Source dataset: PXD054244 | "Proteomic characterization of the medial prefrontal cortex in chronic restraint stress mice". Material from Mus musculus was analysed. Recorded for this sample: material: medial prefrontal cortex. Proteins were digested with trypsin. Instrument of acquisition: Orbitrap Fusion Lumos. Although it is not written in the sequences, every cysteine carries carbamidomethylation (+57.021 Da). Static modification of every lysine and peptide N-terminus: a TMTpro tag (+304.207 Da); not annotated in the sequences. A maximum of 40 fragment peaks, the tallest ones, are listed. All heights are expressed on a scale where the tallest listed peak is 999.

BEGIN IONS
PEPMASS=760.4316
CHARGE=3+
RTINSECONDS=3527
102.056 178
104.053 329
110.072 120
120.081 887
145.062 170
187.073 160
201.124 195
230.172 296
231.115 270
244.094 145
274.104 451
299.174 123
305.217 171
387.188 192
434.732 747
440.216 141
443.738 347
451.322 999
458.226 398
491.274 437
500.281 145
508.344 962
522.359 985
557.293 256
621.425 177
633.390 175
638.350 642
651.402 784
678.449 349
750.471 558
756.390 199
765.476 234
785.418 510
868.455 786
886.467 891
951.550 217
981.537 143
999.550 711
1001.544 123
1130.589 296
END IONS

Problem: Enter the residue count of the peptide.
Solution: A total of 16 residues.

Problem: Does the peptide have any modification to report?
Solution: None to report.

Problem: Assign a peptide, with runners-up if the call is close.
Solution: GFEFTLMVVGESGLGK
Confidence: very strong, 99%

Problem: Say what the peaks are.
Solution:
ion	m/z
y1	451.322
y2	508.344
y3	621.425
y4	678.449
y5	765.476
y7	951.550
b3	638.350
b4	785.418
b5	886.467
b6	999.550
b7	1130.589
b5-18	868.455
b6-18	981.537
int(SG)	145.062
int(GE)	187.073
int(MV)	231.115
int(GES)	274.104
int(ESGL)	387.188
immonium E	102.056
immonium M	104.053
immonium F	120.081
cleaved tag	305.217

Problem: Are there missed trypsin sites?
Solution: None were missed.

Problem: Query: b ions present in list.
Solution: b3, b4, b5, b6 and b7.

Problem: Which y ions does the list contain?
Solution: y1, y2, y3, y4, y5 and y7.

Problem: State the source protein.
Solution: Septin-2 (Septin2, P42208), residues 35 to 50 (shared; other genes: 1).